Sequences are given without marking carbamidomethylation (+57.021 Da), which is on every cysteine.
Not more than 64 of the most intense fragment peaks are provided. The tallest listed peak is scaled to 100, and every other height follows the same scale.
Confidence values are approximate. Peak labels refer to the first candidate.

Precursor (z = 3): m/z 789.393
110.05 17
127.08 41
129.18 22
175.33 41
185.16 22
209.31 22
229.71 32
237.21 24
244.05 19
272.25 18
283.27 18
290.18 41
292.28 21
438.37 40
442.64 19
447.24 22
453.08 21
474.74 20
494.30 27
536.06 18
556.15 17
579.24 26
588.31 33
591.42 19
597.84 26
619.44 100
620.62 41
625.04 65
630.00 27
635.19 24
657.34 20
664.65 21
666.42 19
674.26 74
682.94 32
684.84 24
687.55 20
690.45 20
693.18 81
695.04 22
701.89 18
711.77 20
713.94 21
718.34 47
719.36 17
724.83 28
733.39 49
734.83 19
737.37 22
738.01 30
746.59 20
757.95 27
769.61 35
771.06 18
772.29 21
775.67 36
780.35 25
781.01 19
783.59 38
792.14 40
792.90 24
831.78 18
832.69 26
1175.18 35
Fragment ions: 175.33 = y1, 290.18 = y2, 619.44 = y5, 718.34 = y6, 832.69 = y7, 701.89 = y13(2+), 737.37 = y14(2+), 237.21 = b2, 579.24 = b6, 447.24 = b9(2+), 682.94 = b14(2+), 272.25 = y2-18, 209.31 = a2, 494.30 = a5, 693.18 = b7 or b21(3+), 783.59 = precursor-18(3+), 620.62 = y5+i, 719.36 = y6+i
Putative IDs:
* HVGDLGNVTAGK[+43.0058]DGVANVSIEDR | 0.90
Mods: carbamylation on K12 | Molecular formula: C97H160N32O37 | Calculated mass: 2365.1622 Da | Cleavages seen: 10 of 22 | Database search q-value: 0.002 | Protein match: Superoxide dismutase [Cu-Zn] (Sod1, P08228) | Location: 81-103 | Taxon: Mus musculus

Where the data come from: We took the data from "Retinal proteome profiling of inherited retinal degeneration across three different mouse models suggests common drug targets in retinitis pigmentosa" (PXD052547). Sampled organism(s): Mus musculus. Recorded for this sample: material: retina; genotype: RhoP23H/WT heterozygous; health: retinitis pigmentosa model (autosomal dominant). Digest: trypsin. Fragmentation: HCD; instrument: Orbitrap Fusion Lumos. MS2 resolution: low (0.5 m/z tolerance).